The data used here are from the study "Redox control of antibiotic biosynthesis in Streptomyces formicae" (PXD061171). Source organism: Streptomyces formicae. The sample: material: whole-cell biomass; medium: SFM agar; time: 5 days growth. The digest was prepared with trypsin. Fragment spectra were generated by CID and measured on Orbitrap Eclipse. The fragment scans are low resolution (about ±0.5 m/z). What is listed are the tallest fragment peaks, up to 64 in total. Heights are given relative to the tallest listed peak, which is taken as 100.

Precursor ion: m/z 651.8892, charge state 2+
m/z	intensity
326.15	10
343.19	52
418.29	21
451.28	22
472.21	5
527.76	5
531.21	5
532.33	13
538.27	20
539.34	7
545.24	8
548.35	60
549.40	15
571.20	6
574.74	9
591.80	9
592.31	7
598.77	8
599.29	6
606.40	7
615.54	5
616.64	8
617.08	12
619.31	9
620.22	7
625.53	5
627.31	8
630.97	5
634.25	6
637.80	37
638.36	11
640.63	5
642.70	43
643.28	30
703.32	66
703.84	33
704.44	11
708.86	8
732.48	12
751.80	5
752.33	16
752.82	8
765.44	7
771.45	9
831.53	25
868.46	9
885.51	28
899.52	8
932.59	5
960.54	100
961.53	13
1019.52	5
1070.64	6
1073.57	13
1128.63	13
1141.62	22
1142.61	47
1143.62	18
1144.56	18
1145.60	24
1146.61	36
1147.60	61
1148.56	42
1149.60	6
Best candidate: [+304.2071]-LNSLVEPAR
Reliability: 99%
Next best: none
Molecular formula: C51[13C]7H100N14[15N]2O17
Matched intensity: 32%
Backbone bonds with an ion: 7 of 8
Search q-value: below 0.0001
Protein match: Xylose isomerase domain protein TIM barrel (KY5_0819, A0A291Q2X0)
Location: 110-118
Order taken from the database: P7-A8
Assigned peaks:
326.15: y(3)-NH3
343.19: y(3)
418.29: b(1)
472.21: y(4)
532.33: b(2)
571.20: y(5)
619.31: b(3)
642.70: precursor-H2O++
732.48: b(4)
771.45: y(7)
831.53: b(5)
868.46: y(8)-NH3
885.51: y(8)
932.59: a(6)
960.54: b(6)
961.53: b(6) isotope
1128.63: b(8)